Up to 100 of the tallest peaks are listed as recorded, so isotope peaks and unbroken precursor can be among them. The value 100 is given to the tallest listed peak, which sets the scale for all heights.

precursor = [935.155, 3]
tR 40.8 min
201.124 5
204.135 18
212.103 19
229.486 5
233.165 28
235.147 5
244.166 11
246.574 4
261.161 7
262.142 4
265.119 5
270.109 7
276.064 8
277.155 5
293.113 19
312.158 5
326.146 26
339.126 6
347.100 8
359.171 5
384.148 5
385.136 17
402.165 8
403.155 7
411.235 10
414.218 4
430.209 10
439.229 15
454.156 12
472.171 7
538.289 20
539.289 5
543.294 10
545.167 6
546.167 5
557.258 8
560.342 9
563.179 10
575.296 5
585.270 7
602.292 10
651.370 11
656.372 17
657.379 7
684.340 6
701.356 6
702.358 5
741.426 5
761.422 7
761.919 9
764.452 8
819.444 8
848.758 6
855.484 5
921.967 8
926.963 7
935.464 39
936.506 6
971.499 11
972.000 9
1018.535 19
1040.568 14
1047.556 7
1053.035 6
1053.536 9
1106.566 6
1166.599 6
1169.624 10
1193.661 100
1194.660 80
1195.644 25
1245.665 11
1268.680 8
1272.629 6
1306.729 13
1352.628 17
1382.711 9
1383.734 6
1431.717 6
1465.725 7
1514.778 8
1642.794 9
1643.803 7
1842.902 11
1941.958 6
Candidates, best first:
#1 FIPNNLYVTVEMNVETEHIGSVIGK (confidence 99%)
Matched intensity: 19%; Bond coverage: 12 of 24; Observed mass: 2802.443 Da
Fragment matches: [(204.135, "y2"), (233.165, "a2"), (261.161, "b2"), (560.342, "y6"), (921.967, "y17++"), (971.499, "y18++"), (972.000, "y18++ isotope"), (1040.568, "y10"), (1053.035, "y19++"), (1053.536, "y19++ isotope"), (1166.599, "y21++"), (1169.624, "y11"), (1268.680, "y12"), (1382.711, "y13"), (1642.794, "y15"), (1643.803, "y15 isotope"), (1842.902, "y17"), (1941.958, "y18")]

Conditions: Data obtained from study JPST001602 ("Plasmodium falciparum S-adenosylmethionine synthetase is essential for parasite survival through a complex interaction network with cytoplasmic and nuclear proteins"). Conditions of this sample: organism: Plasmodium falciparum; strain: NF54; extract: streptavidin pull-down of biotinylated proteins; method: nanoLC-MS/MS Orbitrap Exploris 480 DDA positive mode. The proteins underwent trypsin digestion. The fragments were produced by HCD.